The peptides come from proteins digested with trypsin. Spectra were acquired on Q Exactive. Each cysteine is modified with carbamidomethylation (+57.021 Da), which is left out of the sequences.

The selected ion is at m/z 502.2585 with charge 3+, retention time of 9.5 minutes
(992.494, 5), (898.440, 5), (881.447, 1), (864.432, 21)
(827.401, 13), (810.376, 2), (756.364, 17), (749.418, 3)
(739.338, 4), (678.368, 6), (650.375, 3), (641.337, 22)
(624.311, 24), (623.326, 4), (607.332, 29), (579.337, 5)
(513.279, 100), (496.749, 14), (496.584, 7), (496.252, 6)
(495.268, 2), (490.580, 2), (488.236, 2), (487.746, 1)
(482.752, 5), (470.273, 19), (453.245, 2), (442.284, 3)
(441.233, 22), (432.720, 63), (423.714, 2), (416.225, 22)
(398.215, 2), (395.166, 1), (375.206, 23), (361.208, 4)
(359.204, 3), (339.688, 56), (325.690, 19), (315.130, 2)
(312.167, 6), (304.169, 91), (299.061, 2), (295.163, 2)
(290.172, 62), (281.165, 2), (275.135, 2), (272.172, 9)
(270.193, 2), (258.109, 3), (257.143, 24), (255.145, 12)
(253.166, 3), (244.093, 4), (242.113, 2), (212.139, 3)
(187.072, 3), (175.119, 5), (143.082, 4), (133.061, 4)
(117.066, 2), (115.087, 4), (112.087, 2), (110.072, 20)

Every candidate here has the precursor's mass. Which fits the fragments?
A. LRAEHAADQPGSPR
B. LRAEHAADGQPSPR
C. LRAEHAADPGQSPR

Chosen: A (LRAEHAADQPGSPR). Matching b and y ions: 21 for A, 17 for B and 17 for C.

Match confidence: very strong
Ion assignments:
  513.28 y5
  304.17 b5++
  432.72 b8++
  339.69 b6++
  607.33 b5
  624.31 y6-NH3
  257.14 y5++
  375.21 b7++
  416.23 y4
  641.34 y6
  864.43 b8
  110.07 immonium H
  470.27 b4
  756.36 y7
  496.75 b9++
  827.40 y8
  255.15 y2-NH3
  272.17 y2
  496.58 precursor-NH3+++
  496.25 precursor-H2O+++
  678.37 b6
  312.17 y6-H2O++
  992.49 b9
  898.44 y9
  175.12 y1
  579.34 a5
  244.09 internal-DQ
  623.33 y6-H2O
  143.08 internal-AA
  739.34 y7-NH3
  115.09 internal-AA-CO
  253.17 b2-NH3
  187.07 internal-AD
  258.11 internal-AAD
  359.20 y3
  650.38 a6
  295.16 b5-H2O++
  810.38 y8-NH3
  242.11 internal-PGS
  488.24 b9-NH3++
  270.19 b2
  495.27 y5-H2O
  112.09 immonium R-NH3
  398.22 y4-H2O
  315.13 internal-ADQ
  453.25 b4-NH3
  423.71 b8-H2O++
  487.75 b9-H2O++
  395.17 internal-HAAD